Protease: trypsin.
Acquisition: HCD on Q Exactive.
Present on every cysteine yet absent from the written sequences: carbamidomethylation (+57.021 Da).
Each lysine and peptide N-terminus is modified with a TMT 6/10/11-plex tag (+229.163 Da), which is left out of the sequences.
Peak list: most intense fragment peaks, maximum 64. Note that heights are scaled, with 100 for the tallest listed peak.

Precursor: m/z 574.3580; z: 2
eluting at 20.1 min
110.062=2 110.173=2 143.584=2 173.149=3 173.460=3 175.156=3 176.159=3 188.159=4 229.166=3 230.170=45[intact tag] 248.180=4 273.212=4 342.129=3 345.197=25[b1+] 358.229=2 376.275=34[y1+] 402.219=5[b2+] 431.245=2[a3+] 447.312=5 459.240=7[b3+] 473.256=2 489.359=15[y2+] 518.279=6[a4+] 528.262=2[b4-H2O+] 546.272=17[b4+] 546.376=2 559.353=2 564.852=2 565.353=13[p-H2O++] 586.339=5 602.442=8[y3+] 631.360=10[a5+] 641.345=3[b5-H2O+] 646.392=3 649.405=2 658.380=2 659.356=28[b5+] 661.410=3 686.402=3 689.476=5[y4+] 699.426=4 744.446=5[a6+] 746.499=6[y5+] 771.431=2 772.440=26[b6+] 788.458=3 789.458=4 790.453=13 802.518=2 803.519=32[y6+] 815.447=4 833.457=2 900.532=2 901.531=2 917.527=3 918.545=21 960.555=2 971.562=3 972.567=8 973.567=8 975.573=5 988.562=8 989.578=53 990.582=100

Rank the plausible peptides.
DGGSLLK, confident, 99%

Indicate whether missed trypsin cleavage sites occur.
There are none.

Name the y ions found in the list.
y1, y2, y3, y4, y5 and y6.

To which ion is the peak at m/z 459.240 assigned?
The ion observed at m/z 459.240 is b3+. It represents the first 3 residues (DGG), charge 1+.